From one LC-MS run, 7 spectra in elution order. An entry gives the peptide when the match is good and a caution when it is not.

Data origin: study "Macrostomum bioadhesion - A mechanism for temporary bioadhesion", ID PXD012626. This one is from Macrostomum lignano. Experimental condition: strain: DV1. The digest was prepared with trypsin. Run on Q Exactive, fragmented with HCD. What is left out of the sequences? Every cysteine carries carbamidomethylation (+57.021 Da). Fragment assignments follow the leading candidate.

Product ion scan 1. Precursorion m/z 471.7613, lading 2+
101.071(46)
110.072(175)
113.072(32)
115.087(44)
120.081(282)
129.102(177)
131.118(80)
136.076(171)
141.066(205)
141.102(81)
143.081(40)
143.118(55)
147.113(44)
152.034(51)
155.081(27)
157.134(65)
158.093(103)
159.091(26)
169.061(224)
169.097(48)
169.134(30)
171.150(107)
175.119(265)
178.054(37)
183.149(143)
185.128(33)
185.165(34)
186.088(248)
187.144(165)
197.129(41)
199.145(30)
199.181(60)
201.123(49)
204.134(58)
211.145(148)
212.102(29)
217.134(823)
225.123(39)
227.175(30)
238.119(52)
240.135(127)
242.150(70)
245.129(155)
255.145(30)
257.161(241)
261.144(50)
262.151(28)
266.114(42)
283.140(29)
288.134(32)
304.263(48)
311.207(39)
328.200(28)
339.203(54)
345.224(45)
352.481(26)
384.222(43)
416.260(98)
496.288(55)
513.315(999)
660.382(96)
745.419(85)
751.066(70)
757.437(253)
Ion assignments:
mz,ion
115.087,int(AA-CO)
120.081,imm(F)
141.102,int(PA-CO)
143.081,int(AA)
158.093,a2+
169.061,b2-NH3+
169.097,int(PA)
175.119,y1+
186.088,b2+
212.102,int(NP)
217.134,int(PF-CO)
240.135,int(PAA)
242.150,int(AAV)
245.129,int(PF)
255.145,a3+
257.161,y5++
266.114,b3-NH3+
283.140,b3+
328.200,y3-NH3+
339.203,int(PAAV)
345.224,y3+
416.260,y4+
496.288,y5-NH3+
513.315,y5+
660.382,y6+
757.437,y7+
Putative peptide: ANPFPAAVR - 99%
Bond coverage: 6 of 8; Residues whose order the peaks leave open: A1-N2, A7-V8

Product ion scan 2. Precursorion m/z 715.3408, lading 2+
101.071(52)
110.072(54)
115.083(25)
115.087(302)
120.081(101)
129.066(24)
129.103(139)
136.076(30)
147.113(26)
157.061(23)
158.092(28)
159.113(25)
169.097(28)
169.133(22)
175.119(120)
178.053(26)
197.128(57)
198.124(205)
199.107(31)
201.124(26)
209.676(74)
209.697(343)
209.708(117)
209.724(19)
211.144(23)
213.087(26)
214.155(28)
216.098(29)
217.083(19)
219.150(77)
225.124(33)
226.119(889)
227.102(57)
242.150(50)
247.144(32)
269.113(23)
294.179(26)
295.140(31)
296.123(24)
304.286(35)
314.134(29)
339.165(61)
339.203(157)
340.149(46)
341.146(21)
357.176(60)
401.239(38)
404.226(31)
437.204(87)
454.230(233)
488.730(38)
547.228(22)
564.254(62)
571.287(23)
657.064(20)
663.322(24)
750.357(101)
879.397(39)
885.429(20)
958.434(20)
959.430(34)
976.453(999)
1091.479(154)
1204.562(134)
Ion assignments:
mz,ion
101.071,imm(Q)
158.092,y1-NH3+
175.119,y1+
198.124,a2+
199.107,int(PE-CO)
213.087,int(DP)
214.155,int(QL-CO)
217.083,int(ES)
226.119,b2+
227.102,int(PE)
242.150,int(QL)
296.123,int(PES-H2O)
314.134,int(PES)
339.203,b3+
357.176,int(QLD)
404.226,y4+
437.204,b4-NH3+
454.230,b4+
488.730,y9++
547.228,y5-NH3+
564.254,y5+
663.322,y6+
750.357,y7+
879.397,y8+
958.434,y9-H2O+
959.430,y9-NH3+
976.453,y9+
1091.479,y10+
1204.562,y11+
Putative peptide: PQLDPESVCSAAR - 99%
Bond coverage: 9 of 12; Residues whose order the peaks leave open: P1-Q2, S10-A12

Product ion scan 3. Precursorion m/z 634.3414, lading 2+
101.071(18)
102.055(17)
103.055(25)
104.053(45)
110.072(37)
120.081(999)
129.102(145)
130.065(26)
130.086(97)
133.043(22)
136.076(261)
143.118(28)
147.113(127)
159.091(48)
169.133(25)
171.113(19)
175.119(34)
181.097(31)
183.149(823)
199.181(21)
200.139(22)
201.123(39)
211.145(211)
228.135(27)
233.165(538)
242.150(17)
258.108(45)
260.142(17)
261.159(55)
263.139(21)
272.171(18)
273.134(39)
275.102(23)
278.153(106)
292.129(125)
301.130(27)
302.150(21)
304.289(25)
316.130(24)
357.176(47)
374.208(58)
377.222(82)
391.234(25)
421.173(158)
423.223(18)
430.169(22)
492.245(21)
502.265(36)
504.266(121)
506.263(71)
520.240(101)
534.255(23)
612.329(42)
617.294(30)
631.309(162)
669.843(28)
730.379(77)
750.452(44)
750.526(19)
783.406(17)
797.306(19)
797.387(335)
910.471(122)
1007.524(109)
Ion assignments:
mz,ion
101.071,imm(Q)
102.055,imm(E)
104.053,imm(M)
120.081,imm(F)
129.102,y1-H2O+
130.086,y1-NH3+
136.076,imm(Y)
147.113,y1+
183.149,int(LP-CO)
211.145,int(LP)
233.165,a2+
258.108,int(QE)
260.142,y2-H2O+
261.159,b2+
278.153,y2+
292.129,int(YQ)
357.176,int(QEV)
374.208,int(PIY)
377.222,y3+
421.173,int(YQE)
502.265,int(PIYQ)
504.266,y8++
506.263,y4+
520.240,int(YQEV)
534.255,int(IYQE)
617.294,y5-NH3+
631.309,int(PIYQE)
730.379,int(PIYQEV)
797.387,y6+
910.471,y7+
1007.524,y8+
Putative peptide: FLPIYQEVMK - 99%
Bond coverage: 7 of 9; Residues whose order the peaks leave open: F1-L2, Y5-Q6

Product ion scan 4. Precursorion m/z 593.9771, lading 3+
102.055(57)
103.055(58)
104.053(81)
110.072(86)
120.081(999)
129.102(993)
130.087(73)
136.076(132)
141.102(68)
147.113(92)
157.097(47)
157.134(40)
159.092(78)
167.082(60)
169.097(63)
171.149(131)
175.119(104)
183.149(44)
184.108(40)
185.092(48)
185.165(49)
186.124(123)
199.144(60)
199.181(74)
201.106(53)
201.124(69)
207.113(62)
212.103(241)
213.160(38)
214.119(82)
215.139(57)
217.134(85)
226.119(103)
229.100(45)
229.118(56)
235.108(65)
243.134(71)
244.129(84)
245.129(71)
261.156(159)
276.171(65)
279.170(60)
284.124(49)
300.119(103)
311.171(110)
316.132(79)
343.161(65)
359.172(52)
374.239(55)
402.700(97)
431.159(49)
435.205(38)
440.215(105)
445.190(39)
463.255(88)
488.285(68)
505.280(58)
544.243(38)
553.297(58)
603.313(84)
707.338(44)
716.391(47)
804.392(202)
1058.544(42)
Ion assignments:
mz,ion
102.055,imm(E)
104.053,imm(M)
120.081,imm(F)
129.102,y1-H2O+
130.087,y1-NH3+
147.113,y1+
217.134,a2+
244.129,y2-NH3+
245.129,b2+
261.156,y2+
300.119,int(PSD)
311.171,int(PNV)
343.161,int(NVE)
359.172,b3+
374.239,y3+
402.700,y7++
431.159,int(PSDM)
440.215,int(PNVE)
505.280,y4+
544.243,int(PSDML)
553.297,int(PNVEL)
707.338,y6+
804.392,y7+
Putative peptide: FPNVELFKPSDMLNK with an M+1 precursor - 99%
Bond coverage: 8 of 14; Residues whose order the peaks leave open: F1-P2, V4-K8, S10-D11

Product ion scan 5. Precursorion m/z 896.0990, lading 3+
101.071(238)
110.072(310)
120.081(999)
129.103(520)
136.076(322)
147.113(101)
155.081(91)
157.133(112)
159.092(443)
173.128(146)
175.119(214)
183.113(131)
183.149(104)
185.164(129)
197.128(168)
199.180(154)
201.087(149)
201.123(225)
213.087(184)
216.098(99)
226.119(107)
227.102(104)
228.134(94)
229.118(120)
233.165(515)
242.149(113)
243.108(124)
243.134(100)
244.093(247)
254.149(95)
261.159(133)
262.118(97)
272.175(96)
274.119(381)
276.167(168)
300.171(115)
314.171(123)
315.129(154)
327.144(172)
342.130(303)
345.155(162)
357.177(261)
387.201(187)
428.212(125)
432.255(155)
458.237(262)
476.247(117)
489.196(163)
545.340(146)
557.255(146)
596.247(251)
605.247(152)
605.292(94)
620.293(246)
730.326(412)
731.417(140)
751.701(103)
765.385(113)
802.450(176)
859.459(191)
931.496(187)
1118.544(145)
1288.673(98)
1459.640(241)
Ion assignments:
mz,ion
101.071,imm(Q)
110.072,imm(H)
136.076,imm(Y)
159.092,imm(W)
175.119,y1+
201.123,a2+
229.118,b2+
276.167,y2+
314.171,int(AEI)
315.129,int(DQA)
327.144,int(ASW-H2O)
342.130,int(PED)
345.155,int(ASW)
357.177,b3+
387.201,y3-H2O+
428.212,b4+
458.237,y4-H2O+
476.247,y4+
557.255,b5+
605.292,y5+
730.326,y12++
1459.640,y12+
Putative peptide: LDQAEIASWIVPEDYNHVEAETR with an M+1 precursor - 90%
Bond coverage: 9 of 22; Residues whose order the peaks leave open: L1-D2, I6-V11, P12-V18, A20-E21

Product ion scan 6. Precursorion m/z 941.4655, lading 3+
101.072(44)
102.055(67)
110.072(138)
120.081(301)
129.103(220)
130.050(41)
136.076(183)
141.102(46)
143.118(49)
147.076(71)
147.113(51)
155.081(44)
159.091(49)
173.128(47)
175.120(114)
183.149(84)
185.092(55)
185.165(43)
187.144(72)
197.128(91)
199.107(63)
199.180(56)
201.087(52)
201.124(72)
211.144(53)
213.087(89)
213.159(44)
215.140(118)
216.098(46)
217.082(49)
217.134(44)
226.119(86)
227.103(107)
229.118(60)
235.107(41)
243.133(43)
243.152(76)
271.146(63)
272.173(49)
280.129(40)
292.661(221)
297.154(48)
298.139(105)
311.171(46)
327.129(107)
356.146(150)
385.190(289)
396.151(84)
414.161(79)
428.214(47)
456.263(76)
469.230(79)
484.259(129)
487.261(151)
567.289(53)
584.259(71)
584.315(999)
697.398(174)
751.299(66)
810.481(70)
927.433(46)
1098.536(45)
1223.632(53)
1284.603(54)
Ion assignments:
mz,ion
101.072,imm(Q)
102.055,imm(E)
175.120,y1+
187.144,a2+
197.128,b2-H2O+
215.140,b2+
292.661,y5++
327.129,int(PDN)
356.146,int(PEE)
414.161,int(PDNS)
469.230,int(PEEI)
487.261,y4+
567.289,y5-NH3+
584.259,int(PEEID)
584.315,y5+
697.398,y6+
810.481,y7+
927.433,b8+
1223.632,y11+
Putative peptide: LTPEEIDELNSELDPDNSLLPPSQR with an M+1 precursor - 90%
Bond coverage: 8 of 24; Residues whose order the peaks leave open: L1-T2, P3-E8, L9-D14, P15-S18, P22-Q24

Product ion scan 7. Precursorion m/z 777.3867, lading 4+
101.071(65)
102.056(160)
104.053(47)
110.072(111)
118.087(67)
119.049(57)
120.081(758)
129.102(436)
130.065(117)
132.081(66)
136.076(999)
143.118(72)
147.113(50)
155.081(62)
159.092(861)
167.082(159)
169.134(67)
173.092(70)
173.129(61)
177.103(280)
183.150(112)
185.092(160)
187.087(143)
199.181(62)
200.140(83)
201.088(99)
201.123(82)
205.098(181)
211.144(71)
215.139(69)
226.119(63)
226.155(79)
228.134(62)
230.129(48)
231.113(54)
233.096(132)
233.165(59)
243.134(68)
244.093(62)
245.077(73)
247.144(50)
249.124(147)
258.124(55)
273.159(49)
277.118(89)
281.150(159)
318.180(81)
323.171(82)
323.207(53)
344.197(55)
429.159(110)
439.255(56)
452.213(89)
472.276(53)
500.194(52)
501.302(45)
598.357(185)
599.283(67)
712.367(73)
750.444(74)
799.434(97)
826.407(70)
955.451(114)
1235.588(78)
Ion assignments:
mz,ion
102.056,a1+
104.053,imm(M)
120.081,imm(F)
129.102,y1-H2O+
147.113,y1+
159.092,imm(W)
233.096,a2+
323.207,int(PPK)
429.159,b3-H2O+
439.255,int(PLLD)
500.194,b4-H2O+
501.302,y4+
598.357,y5+
799.434,y7+
Putative peptide: EMWAEFEDEIEAKPLLDFISNPPKEK with an M+1 precursor - 60%